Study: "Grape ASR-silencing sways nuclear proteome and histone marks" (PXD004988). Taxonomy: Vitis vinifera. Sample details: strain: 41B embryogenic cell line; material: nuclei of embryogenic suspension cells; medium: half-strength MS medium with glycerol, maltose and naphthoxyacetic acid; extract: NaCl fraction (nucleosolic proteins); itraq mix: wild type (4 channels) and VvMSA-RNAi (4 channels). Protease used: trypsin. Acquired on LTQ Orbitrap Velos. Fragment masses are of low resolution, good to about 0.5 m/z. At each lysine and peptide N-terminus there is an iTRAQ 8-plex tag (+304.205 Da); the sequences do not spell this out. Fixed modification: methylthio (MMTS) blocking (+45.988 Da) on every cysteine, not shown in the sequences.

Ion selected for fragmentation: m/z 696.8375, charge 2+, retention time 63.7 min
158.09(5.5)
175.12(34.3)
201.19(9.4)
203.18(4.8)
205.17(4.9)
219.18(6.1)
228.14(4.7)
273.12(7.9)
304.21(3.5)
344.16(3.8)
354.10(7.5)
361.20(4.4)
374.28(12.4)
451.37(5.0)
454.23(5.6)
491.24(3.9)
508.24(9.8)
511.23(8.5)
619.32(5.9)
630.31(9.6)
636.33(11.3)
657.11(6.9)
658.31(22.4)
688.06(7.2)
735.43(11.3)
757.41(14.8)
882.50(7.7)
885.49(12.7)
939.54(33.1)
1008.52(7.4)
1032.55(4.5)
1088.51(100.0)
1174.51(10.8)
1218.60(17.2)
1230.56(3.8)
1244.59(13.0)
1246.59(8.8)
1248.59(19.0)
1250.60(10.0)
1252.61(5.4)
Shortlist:
1. CGFVQFADR [0.99]
PTMs: only the fixed ones; Chemical formula: C54[13C]7H93N16[15N]O16S2; Monoisotopic mass: 1391.6633 Da; Mass error: -2.0 ppm; Matched intensity: 50%; Backbone bonds with an ion: 7 of 8; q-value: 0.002; Measured neutral mass: 1391.660 Da
What each peak is:
ion	m/z
y1	175.12
y3	361.20
y4	508.24
y5	636.33
y6	735.43
y7	882.50
y8	939.54
b1	454.23
b2	511.23
b3	658.31
b4	757.41
b5	885.49
b6	1032.55
b8	1218.60
y1-NH3	158.09
y2-NH3	273.12
y3-NH3	344.16
y4-NH3	491.24
y5-NH3	619.32
a3	630.31
prec-H2O^2	688.06